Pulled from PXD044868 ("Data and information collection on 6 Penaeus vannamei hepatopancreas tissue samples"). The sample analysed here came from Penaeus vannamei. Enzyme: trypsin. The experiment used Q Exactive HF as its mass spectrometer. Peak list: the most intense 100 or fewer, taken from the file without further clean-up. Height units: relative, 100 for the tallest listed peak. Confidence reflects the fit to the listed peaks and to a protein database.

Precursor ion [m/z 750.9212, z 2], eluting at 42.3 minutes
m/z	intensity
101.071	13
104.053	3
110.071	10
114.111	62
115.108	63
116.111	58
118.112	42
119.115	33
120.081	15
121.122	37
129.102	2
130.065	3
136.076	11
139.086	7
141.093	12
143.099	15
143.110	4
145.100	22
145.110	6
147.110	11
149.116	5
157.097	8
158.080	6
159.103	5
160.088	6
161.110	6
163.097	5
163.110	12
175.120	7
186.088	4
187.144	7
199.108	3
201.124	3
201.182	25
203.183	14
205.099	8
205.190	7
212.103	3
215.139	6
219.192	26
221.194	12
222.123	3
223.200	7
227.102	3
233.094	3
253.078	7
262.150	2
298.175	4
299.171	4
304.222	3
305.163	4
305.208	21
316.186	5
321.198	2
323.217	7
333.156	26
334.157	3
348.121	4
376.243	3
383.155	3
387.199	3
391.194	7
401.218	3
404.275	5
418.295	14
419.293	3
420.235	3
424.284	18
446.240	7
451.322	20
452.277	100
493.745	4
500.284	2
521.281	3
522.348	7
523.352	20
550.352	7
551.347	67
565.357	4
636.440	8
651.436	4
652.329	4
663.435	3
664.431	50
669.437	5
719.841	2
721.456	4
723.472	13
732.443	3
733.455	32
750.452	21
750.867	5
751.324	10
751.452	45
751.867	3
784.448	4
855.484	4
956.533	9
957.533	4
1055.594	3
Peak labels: 451.32: y1 +K[iTRAQ8plex], 522.35: y2 +A, 784.45: y4 +DF, 855.48: y5 +A, 956.53: y6 +T, 1055.59: y7 +V, 205.10: b2 +FG, 333.16: b3 +Q, 446.24: b4 +L, 305.16: a3, 101.07: immonium Q, 114.11: tag reporter, 115.11: tag reporter, 116.11: tag reporter, 118.11: tag reporter, 119.12: tag reporter, 121.12: tag reporter, 334.16: b3 13C, 957.53: y6 13C
Best candidate: FGQLVTADFAK[iTRAQ8plex] [0.90]
Modified residues: an iTRAQ 8-plex tag on K11 | Theoretical neutral mass: 1499.8291 Da | Taxon: Penaeus vannamei